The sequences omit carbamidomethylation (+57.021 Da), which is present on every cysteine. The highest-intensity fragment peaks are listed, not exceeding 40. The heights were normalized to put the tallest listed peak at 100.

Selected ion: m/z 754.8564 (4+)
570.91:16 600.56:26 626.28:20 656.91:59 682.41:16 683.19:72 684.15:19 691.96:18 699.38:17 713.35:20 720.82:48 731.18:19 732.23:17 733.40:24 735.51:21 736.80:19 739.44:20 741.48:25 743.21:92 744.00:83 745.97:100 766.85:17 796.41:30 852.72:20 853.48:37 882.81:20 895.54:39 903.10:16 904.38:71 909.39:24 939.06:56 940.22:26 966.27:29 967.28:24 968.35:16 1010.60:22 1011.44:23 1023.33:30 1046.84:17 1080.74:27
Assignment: TETRDGAPEEIILNSHLPADSSGGDGSYK
Confidence in the match: confident
Not ruled out: none
Modified residues: none
Calculated monoisotopic mass: 3015.4058 Da
From protein: Uncharacterized protein (A0A220K8I7)
Measured neutral mass: 3015.396 Da
Stretches of unproven order: T1-A7, P8-E10, S15-H16, P18-A19, G24-K29
Fragment annotation:
- y7, 683.19
- b12^2, 656.91
- b17^2, 939.06
- b20^3, 720.82
- y16^2, 796.41
- b19^2, 1023.33
- y19^2, 966.27
- b20^2, 1080.74
- b11^2, 600.56
- y18^2, 909.39
- y15^2, 739.44
- b7-H2O or b13^2, 713.35
- y6, 626.28
- b16^2, 882.81
- y7 M+1, 684.15
- b7, 731.18
- y12^2, 570.91

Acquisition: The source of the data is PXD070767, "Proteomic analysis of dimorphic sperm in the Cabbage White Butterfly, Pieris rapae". Species sampled: Pieris rapae rapae. The sample: health: wild-caught adult male. Protein cleavage by trypsin. Run on Orbitrap Fusion Lumos, fragmented with CID. MS2 resolution: low (0.5 m/z tolerance).